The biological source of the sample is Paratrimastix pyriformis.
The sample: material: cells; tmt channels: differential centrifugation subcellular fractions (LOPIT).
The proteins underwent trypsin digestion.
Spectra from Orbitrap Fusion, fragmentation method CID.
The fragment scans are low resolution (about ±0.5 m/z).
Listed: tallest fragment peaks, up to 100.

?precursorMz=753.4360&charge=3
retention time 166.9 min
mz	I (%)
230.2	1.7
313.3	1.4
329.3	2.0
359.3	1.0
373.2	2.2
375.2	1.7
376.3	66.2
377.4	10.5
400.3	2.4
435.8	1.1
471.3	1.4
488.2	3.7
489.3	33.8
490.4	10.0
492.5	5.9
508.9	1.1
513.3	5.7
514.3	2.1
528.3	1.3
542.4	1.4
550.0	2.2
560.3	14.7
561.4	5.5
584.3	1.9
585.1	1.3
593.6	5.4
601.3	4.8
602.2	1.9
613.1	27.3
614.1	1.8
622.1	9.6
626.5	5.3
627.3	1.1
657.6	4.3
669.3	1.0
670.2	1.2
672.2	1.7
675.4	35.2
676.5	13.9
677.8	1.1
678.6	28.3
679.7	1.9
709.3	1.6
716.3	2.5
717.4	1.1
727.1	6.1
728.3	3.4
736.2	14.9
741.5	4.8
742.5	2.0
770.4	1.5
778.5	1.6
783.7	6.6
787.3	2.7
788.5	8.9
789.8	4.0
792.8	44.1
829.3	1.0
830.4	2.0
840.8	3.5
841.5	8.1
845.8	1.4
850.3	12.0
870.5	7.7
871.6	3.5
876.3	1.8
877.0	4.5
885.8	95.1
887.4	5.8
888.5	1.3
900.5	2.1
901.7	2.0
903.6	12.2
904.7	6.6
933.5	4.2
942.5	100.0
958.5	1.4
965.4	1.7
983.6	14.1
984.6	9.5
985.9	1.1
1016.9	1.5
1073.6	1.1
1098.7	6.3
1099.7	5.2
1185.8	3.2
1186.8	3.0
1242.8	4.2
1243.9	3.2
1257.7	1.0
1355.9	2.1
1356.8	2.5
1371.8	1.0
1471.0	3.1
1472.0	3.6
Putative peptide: [TMT6plex]-VAILDEIDSGLDIDALK[TMT6plex]
Estimated probability: 0.99
Mods: a TMT 6/10/11-plex tag on the N-terminus and a TMT 6/10/11-plex tag on K17 | Chemical formula: C95[13C]8H174N20[15N]2O33 | Error: +1.7 ppm | Intensity explained: 68% | Backbone bonds with an ion: 16 of 16 | Precursor neutral mass: 2257.286 Da | Stretches of unproven order: none
Annotated peaks: 329.3 -> b1, 376.3 -> y1, 377.4 -> y1 13C, 400.3 -> b2, 489.3 -> y2, 490.4 -> y2 13C, 513.3 -> b3, 514.3 -> b3 13C, 550.0 -> b8++, 560.3 -> y3, 561.4 -> y3 13C, 613.1 -> b10-H2O++, 622.1 -> b10++, 626.5 -> b4, 627.3 -> b4 13C, 675.4 -> y4, 676.5 -> y4 13C, 678.6 -> b11++, 736.2 -> b12++, 741.5 -> b5, 742.5 -> b5 13C, 788.5 -> y5, 792.8 -> b13++, 850.3 -> b14++, 870.5 -> b6, 871.6 -> b6 13C, 885.8 -> b15++, 903.6 -> y6, 904.7 -> y6 13C, 983.6 -> b7, 984.6 -> b7 13C, 1073.6 -> y8, 1098.7 -> b8, 1099.7 -> b8 13C, 1185.8 -> b9, 1186.8 -> b9 13C